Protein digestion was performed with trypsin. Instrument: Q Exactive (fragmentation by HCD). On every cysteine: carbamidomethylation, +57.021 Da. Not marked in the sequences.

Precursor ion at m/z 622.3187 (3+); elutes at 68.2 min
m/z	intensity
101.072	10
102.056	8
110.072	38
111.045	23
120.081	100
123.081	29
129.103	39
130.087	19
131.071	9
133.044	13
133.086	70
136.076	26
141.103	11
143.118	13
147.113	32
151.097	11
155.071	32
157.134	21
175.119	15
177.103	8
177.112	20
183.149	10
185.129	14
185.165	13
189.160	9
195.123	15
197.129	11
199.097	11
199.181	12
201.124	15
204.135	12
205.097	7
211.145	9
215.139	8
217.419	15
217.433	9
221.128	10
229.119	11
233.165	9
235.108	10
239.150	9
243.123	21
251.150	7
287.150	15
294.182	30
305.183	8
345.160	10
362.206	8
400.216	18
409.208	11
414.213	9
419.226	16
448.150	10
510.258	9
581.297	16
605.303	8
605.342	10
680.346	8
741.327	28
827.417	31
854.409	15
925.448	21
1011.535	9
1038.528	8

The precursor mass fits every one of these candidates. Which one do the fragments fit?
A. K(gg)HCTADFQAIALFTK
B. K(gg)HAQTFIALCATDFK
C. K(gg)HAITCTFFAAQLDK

Candidate B, K(gg)HAQTFIALCATDFK. Count of matched b and y ions: 1 for A, 13 for B and 1 for C.

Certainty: high, 99%
Assigned peaks: 101.072 is immonium Q; 110.072 is immonium H; 120.081 is immonium F; 129.103 is y1-H2O; 130.087 is y1-NH3; 133.044 is immonium C(cam); 147.113 is y1; 294.182 is y2; 345.160 is internal ALC; 362.206 is internal TFI; 409.208 is y3; 414.213 is b6++; 448.150 is internal CATD; 510.258 is y4; 581.297 is y5; 680.346 is b5; 741.327 is y6; 827.417 is b6; 854.409 is y7; 925.448 is y8; 1011.535 is b8; 1038.528 is y9